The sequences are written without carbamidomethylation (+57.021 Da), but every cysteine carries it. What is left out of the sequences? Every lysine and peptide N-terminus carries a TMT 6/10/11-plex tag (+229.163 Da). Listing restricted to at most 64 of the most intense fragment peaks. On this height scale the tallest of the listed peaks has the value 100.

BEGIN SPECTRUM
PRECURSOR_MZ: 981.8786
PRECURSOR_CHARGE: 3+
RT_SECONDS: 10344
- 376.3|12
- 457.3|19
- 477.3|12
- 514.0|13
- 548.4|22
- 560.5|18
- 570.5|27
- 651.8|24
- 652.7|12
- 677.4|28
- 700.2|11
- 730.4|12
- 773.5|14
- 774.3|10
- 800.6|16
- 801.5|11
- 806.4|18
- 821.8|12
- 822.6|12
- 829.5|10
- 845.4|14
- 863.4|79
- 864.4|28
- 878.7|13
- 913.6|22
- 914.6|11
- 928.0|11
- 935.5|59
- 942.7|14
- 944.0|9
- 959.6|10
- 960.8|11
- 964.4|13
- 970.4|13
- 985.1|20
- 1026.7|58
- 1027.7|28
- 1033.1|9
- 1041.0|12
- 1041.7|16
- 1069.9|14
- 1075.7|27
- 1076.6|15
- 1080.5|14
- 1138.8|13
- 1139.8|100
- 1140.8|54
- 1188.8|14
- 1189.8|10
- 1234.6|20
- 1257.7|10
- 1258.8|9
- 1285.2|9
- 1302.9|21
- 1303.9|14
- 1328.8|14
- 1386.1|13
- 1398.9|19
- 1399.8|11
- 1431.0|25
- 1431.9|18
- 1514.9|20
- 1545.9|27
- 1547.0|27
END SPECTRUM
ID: DTLQLLLLYQDPLLVLGEEATNSR, probability 0.99
Elemental formula: C129[13C]4H220N31[15N]O42 | Theoretical neutral mass: 2942.6167 Da | Backbone bonds with an ion: 15 of 23 | Protein: P2X purinoceptor 7 (P2rx7, Q9Z1M0) | Species: Mus musculus
Fragment assignments: 1139.8 [b(8)], 863.4 [y(8)], 935.5 [b(14)^2], 1026.7 [b(7)], 1140.8 [b(8) iso1], 1027.7 [b(7) iso1], 864.4 [y(8) iso1], 677.4 [y(6)], 1545.9 [b(11)], 1075.7 [y(10)], 1547.0 [b(11) iso1], 1431.0 [b(10)], 913.6 [b(6)], 548.4 [y(5)], 1302.9 [b(9)], 1234.6 [b(20)^2], 1398.9 [y(13)], 1431.9 [b(10) iso1], 806.4 [y(7)], 800.6 [b(5)], 1076.6 [y(10) iso1], 1188.8 [y(11)], 1303.9 [b(9) iso1], 845.4 [y(8)-H2O], 1069.9 [b(17)^2], 878.7 [b(13)^2], 477.3 [y(4)], 376.3 [y(3)], 821.8 [y(15)^2 or b(12)^2], 700.2 [y(13)^2], 914.6 [b(6) iso1], 1399.8 [y(13) iso1], 959.6 [y(17)^2 or y(9)-NH3], 1189.8 [y(11) iso1]

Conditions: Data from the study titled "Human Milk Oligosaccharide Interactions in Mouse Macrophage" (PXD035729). Material from Mus musculus was analysed. Conditions of this sample: strain: RAW 264.7; material: macrophage cells; extract: streptavidin enrichment of probe-crosslinked proteins. Digestion protease: trypsin. Fragmentation: CID. Fragment masses are of low resolution, good to about 0.5 m/z.